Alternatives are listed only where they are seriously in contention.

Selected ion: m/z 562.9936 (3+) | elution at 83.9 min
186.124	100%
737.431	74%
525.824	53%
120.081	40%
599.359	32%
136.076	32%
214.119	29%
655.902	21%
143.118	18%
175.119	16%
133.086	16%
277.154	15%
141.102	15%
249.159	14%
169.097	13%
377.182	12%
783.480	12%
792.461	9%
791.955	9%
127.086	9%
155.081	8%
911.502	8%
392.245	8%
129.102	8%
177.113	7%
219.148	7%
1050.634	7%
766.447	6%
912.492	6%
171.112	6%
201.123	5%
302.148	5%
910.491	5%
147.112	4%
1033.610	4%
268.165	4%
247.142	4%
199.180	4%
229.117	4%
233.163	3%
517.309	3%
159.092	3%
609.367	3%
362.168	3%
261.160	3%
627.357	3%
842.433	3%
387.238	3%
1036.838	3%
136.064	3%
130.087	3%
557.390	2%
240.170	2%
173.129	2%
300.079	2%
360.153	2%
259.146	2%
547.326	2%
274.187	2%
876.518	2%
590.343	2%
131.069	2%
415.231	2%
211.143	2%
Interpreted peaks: 120.081 (imm(F)); 127.086 (internal PG-CO); 136.076 (imm(Y)); 143.118 (internal GI-CO); 155.081 (internal PG); 171.112 (internal GI); 175.119 (y(1)+); 186.124 (a(2)+); 211.143 (internal IP); 214.119 (b(2)+); 233.163 (internal LF-CO); 249.159 (internal YL-CO); 261.160 (internal LF); 268.165 (internal PGI); 277.154 (internal YL); 302.148 (internal FPG); 360.153 (b(3)-NH3+); 377.182 (b(3)+); 392.245 (y(6)++); 415.231 (internal LFPG); 517.309 (y(9)-NH3++); 525.824 (y(9)++); 557.390 (y(4)+); 599.359 (y(10)++); 655.902 (y(11)++); 737.431 (y(12)++); 783.480 (y(6)+); 1033.610 (y(9)-NH3+); 1050.634 (y(9)+)
First choice: NVYLFPGIPELLRR, 99%
Modifications: none
Chemical formula: C80H127N21O19
Calculated mass: 1685.9617 Da
Explained intensity: 75%
Bond coverage: 7 of 13
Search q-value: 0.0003
Source protein: FAD synthase (FLAD1, Q8NFF5)
Position in protein: 250-263
Species: Homo sapiens

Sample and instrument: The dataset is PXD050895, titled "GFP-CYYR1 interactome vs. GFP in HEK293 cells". Sample origin: Homo sapiens. Recorded for this sample: strain: HEK293; material: cell lysate; extract: GFP-Trap affinity pull-down. The protease used was trypsin. Instrument = Q Exactive HF-X; fragmentation = HCD.